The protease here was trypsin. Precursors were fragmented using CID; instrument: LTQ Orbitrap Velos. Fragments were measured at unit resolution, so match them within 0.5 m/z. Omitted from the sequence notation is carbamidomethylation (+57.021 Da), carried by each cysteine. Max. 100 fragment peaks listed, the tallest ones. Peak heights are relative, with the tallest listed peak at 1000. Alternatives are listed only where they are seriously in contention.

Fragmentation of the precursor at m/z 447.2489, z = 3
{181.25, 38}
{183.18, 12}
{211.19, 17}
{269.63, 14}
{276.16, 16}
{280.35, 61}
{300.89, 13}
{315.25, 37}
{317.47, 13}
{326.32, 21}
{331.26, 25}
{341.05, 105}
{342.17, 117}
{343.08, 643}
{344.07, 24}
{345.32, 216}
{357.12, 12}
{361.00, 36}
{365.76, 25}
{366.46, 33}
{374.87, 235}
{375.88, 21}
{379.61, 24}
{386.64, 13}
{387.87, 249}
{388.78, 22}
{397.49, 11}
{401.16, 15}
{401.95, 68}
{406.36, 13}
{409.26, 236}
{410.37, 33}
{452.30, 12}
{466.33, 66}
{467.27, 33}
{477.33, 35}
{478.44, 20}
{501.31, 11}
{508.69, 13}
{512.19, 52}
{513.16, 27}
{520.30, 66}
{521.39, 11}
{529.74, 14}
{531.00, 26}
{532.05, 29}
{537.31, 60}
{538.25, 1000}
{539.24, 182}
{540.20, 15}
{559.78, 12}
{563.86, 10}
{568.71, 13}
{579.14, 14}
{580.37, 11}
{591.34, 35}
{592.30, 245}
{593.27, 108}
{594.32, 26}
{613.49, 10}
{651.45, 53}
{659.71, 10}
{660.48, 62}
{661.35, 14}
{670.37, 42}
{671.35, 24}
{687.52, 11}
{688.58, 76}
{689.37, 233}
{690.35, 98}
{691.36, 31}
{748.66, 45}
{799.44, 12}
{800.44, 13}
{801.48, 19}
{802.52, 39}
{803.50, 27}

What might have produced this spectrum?
K[Label:2H(4)]ALCDPLEEVR[Label:13C(6)] [high, 99%]

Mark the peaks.
181.25 y1+ | 280.35 y2+ | 409.26 y3+ | 538.25 y4+ | 651.45 y5+ | 326.32 y5++ | 374.87 y6++ | 477.33 b4+ | 592.30 b5+ | 689.37 b6+ | 345.32 b6++ | 802.52 b7+ | 401.95 b7++ | 466.33 b8++ | 531.00 b9++ | 520.30 y4-H2O+ | 410.37 y3+ 13C | 521.39 y4-H2O+ 13C | 539.24 y4+ 13C | 593.27 b5+ 13C | 690.35 b6+ 13C

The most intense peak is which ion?
The peak at m/z 538.25 is assigned to y4+, which represents the last 4 residues (EEVR), charge 1+.

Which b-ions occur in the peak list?
b4, b5, b6, b7, b8 and b9.